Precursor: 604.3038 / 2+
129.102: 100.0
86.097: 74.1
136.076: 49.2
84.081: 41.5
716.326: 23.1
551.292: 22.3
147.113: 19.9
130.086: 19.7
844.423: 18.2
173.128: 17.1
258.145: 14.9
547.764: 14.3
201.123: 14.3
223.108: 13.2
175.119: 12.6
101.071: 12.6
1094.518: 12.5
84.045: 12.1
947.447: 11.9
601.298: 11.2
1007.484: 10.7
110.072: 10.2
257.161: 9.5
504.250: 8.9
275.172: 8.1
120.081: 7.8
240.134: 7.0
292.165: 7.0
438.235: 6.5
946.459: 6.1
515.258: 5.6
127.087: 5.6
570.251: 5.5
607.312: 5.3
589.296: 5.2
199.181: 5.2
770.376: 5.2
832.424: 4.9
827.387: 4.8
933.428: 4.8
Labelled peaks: 147.11 y1 +K; 275.17 y2 +Q; 438.24 y3 +Y; 601.30 y4 +Y; 716.33 y5 +D; 844.42 y6 +K; 1007.48 y7 +Y; 504.25 y7++; 1094.52 y8 +S; 547.76 y8++; 201.12 b2 +IS; 607.31 b5 +YKD; 770.38 b6 +Y; 933.43 b7 +Y; 129.10 y1-H2O; 130.09 y1-NH3; 257.16 y2-H2O; 258.15 y2-NH3; 827.39 y6-NH3; 589.30 b5-H2O; 173.13 a2; 292.17 YK internal; 84.05 Imm-Q-NH3; 84.08 Imm-K-NH3; 86.10 Imm-L/I; 101.07 Imm-Q; 136.08 Imm-Y
Best hit: ISYKDYYQK (confident, 99%)
Modified residues: none
Matched intensity: 82%
Backbone bonds with an ion: 8 of 8
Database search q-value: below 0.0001
Protein: Piwi (DPMN_150059, A0A9D4J1P3)
Position in protein: 407-415
Taxon: Dreissena polymorpha
Stretches of unproven order: none

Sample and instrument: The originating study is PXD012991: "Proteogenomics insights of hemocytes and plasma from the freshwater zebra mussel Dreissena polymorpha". The sample originates from Dreissena polymorpha. Proteins were cut into peptides with trypsin. Which instrument? Q Exactive.